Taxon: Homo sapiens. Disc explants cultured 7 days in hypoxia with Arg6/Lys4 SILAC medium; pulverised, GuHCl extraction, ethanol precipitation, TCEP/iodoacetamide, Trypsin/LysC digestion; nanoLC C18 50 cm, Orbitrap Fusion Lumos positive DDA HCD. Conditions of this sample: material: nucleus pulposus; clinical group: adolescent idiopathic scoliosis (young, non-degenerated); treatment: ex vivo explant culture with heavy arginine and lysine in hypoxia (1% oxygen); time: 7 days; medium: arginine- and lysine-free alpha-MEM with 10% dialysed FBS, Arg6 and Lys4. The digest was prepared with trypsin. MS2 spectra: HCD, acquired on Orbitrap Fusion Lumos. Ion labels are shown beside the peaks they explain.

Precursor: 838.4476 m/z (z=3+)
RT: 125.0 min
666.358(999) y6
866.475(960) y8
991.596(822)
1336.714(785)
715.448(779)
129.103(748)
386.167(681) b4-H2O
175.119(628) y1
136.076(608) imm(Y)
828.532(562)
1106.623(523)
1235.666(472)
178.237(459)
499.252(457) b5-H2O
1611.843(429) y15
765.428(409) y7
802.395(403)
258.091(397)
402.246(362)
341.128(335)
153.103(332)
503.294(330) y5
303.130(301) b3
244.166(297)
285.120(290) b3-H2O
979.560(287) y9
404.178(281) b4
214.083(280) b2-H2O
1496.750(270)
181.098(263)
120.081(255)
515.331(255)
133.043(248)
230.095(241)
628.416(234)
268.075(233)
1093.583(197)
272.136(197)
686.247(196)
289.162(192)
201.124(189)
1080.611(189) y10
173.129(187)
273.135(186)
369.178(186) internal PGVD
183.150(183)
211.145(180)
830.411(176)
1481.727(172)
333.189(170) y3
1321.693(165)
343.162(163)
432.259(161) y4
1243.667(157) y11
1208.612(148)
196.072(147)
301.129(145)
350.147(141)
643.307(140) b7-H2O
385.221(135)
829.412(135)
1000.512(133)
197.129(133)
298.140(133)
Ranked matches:
1. (+43.01)-STATISGLKPGVDYTITVYAVTGR, probability 0.90
Intensity explained: 38% | Backbone bonds with an ion: 13 of 23 | Protein match: Fibronectin (FN1, P02751) | Residues: 1592-1615 | Taxon: Homo sapiens | Observed mass: 2512.321 Da | Order not fixed by the main ion series: S1-A3, I5-K9, P10-D13, T22-G23